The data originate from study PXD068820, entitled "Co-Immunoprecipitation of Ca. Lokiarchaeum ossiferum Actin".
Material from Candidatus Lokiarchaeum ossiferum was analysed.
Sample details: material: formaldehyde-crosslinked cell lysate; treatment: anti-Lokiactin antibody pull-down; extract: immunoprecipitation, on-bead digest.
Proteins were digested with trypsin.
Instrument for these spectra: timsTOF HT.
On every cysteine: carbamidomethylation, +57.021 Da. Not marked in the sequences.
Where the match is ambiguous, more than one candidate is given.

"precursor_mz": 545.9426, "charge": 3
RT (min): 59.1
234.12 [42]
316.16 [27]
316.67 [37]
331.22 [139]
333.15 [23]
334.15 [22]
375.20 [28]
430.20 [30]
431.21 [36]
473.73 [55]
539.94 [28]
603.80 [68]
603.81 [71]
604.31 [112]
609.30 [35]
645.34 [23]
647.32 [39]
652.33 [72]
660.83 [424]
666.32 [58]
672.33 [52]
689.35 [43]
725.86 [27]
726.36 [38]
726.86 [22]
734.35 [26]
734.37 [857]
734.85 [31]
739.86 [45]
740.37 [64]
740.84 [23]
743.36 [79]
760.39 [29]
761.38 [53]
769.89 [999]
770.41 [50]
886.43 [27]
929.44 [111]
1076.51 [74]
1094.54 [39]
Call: PAFNLFWAGWDRR
Confidence: very strong, 99%
Not ruled out: none in contention
Molecular formula: C79H106N22O17
Calculated monoisotopic mass: 1634.8106 Da
Precursor mass error: -2.8 ppm
Precursor neutral mass: 1634.806 Da
Residues the ladder does not order: L5-F6, W10-D11
Interpreted peaks:
mz,ion
331.22,y2 +RR
316.67,y4(2+) +WD
689.35,y5 +G
760.39,y6 +A
473.73,y7(2+) +W
603.81,y9(2+) +LF
660.83,y10(2+) +N
734.37,y11(2+) +F
769.89,y12(2+) +A
316.16,b3 +PAF
430.20,b4 +N
672.33,y5-NH3
743.36,y6-NH3
929.44,y7-NH3
1076.51,y8-NH3
652.33,y10-NH3(2+)
725.86,y11-NH3(2+)
761.38,y12-NH3(2+)
539.94,parent-H2O(3+)
333.15,internal AFN
726.36,y11-NH3(2+) 13C